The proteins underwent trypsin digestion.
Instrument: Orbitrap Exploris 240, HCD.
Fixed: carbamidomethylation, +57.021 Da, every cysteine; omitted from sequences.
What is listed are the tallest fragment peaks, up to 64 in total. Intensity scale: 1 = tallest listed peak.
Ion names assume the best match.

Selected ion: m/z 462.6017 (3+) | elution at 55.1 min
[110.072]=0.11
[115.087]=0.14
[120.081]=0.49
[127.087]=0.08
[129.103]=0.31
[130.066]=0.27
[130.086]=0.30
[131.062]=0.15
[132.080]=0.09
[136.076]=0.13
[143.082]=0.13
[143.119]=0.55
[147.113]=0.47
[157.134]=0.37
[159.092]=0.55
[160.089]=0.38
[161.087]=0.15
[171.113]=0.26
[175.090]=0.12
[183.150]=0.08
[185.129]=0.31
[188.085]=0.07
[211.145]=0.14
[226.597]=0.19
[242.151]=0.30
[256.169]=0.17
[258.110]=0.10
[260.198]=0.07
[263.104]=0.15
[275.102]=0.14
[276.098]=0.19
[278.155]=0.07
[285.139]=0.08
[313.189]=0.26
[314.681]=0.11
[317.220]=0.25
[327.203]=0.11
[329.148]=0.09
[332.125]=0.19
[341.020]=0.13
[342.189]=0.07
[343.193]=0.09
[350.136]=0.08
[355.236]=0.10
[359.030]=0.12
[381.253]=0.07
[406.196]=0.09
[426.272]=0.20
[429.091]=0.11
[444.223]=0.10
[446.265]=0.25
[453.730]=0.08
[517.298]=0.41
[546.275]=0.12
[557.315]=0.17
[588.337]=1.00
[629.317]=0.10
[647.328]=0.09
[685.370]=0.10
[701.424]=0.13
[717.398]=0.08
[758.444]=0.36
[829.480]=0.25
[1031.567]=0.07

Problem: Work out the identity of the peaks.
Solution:
147.113,y1 +K
260.198,y2 +L
317.220,y3 +G
446.265,y4 +E
517.298,y5 +A
588.337,y6 +A
701.424,y7 +L
758.444,y8 +G
829.480,y9 +A
1031.567,y11 +AM
185.129,b2 +LA
256.169,b3 +A
355.236,b4 +V
426.272,b5 +A
557.315,b6 +M
685.370,b8 +AG
129.103,y1-H2O
130.086,y1-NH3
157.134,a2
242.151,int AAV
258.110,int AEG
313.189,int AAVA
329.148,int AAEG

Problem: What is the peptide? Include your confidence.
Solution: {"LAAVAMAGLAAEGLK": "very strong, 99%"}